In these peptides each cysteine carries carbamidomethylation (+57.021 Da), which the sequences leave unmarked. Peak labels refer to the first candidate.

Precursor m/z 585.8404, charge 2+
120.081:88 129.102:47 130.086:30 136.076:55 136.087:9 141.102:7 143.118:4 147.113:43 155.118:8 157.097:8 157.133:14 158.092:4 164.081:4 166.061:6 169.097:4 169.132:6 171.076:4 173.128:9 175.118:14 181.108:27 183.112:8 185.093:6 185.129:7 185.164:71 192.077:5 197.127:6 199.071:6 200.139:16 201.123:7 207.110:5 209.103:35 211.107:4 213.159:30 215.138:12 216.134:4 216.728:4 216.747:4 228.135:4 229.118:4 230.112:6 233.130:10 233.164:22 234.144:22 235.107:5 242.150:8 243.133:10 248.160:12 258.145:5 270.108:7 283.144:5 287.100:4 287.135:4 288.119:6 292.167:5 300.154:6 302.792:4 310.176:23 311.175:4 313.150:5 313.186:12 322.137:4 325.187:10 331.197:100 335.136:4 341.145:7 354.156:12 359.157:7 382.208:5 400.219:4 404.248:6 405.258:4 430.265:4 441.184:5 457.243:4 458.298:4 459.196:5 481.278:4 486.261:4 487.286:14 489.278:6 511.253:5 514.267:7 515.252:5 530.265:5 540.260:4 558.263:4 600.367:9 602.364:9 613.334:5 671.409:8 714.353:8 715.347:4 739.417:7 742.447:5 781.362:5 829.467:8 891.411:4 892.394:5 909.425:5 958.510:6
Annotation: 147.113 (y1 +K) | 234.144 (y2 +S) | 331.197 (y3 +P) | 430.265 (y4 +V) | 487.286 (y5 +G) | 600.367 (y6 +I) | 671.409 (y7 +A) | 742.447 (y8 +A) | 958.510 (y10 +ES) | 213.159 (b2 +VL) | 129.102 (y1-H2O) | 130.086 (y1-NH3) | 216.134 (y2-H2O) | 313.186 (y3-H2O) | 185.164 (a2) | 230.112 (int. SAA) | 242.150 (int. AIG) | 270.108 (int. ESA-H2O) | 288.119 (int. ESA) | 359.157 (int. ESAA)
Putative peptide: VLESAAIGVPSK
Confidence in the match: 0.99
Could also be: none
Mods: none; Share of listed intensity explained: 38%; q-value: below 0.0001; From protein: Long-chain-fatty-acid--CoA ligase (fadD, B4EVV3); Taxon: Proteus mirabilis; Observed mass: 1169.666 Da
Likely co-fragmented peptide: HAYSVVGFYK (2+), giving 209.103 (b2) | 310.176 (y2) | 457.243 (y3) | 459.196 (b4) | 514.267 (y4) | 558.263 (b5) | 613.334 (y5) | 714.353 (b7)

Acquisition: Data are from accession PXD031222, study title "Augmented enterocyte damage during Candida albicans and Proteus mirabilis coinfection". Species listed for the study: Candida albicans and Proteus mirabilis HI4320. Recorded for this sample: strain: HI4320; medium: KBM cell culture medium; treatment: none (unconditioned medium); time: 5 h. Digestion was done with trypsin. The mass spectrometer was Q Exactive HF.